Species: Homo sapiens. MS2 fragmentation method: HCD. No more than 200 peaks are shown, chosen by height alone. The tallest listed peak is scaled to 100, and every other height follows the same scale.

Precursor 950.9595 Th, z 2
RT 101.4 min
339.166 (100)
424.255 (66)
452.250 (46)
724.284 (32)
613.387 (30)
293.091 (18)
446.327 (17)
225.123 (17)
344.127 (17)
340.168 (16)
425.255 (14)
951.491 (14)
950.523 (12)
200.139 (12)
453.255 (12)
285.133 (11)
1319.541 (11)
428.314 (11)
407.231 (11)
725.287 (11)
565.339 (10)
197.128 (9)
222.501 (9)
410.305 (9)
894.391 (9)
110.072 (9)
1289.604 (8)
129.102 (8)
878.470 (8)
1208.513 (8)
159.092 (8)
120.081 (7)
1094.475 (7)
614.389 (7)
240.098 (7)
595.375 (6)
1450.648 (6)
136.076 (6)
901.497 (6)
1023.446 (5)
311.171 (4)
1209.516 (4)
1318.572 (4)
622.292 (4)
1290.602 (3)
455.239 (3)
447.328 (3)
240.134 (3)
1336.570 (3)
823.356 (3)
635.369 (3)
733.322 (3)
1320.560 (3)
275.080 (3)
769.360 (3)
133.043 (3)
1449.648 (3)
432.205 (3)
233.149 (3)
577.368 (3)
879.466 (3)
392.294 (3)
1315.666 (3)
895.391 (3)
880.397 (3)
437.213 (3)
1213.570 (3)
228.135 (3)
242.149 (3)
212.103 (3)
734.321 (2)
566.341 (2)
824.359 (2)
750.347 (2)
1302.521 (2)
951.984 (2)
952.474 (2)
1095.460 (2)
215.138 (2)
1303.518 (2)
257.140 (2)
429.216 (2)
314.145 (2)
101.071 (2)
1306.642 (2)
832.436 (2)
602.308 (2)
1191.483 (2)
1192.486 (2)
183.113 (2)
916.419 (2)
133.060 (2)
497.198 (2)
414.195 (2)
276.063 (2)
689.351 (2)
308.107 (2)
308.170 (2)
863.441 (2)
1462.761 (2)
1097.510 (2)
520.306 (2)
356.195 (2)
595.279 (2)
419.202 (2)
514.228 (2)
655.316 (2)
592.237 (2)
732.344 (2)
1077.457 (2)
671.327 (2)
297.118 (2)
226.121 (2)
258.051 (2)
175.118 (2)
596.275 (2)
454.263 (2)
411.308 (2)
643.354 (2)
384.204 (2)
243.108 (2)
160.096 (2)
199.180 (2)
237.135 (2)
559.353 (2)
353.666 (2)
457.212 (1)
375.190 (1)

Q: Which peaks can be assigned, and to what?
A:
immonium Q	101.071
immonium H	110.072
immonium F	120.081
immonium C(cam)	133.043
y1	133.060
a2	197.128
internal LN-CO	200.139
b2	225.123
internal LN	228.135
internal VH	237.135
internal IQ	242.149
internal QN	243.108
internal HF-CO	257.140
y2-H2O	275.080
y2-NH3	276.063
internal HF	285.133
y2	293.091
internal FC[Carbamidomethyl]	308.107
internal AVH	308.170
a3	311.171
internal QNA	314.145
b3	339.166
b3 isotope	340.168
internal IQN	356.195
internal VHF	384.204
a4	424.255
a4 isotope	425.255
internal HFF	432.205
internal EAVH	437.213
b4	452.250
b4 isotope	453.255
internal AVHF	455.239
b5	565.339
b5 isotope	566.341
internal HFFC[Carbamidomethyl]	592.237
y5	724.284
y5 isotope	725.287
y6	823.356
y6 isotope	824.359
b8	878.470
b8 isotope	879.466
y7	894.391
y7 isotope	895.391
y8	1023.446
y9-NH3	1077.457
y9	1094.475
y10-NH3	1191.483
y10-NH3 isotope	1192.486
y10	1208.513
y10 isotope	1209.516
y11-H2O	1318.572
y11-NH3	1319.541
y11	1336.570
y12	1449.648

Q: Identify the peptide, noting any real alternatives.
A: [Gln->pyro-Glu]-QLNIIQNAEAVHFFC[Carbamidomethyl]N, 99%

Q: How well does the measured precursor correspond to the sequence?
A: Error in ppm: +5.6 (calculated m/z 950.9542).

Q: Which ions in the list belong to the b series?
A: b2, b3, b4, b5 and b8.

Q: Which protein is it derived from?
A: 4-aminobutyrate aminotransferase, mitochondrial (ABAT, P80404), residues 61 to 76.

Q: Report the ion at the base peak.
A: m/z 339.166 is identified as b3, representing the first 3 residues (QLN), charge 1+.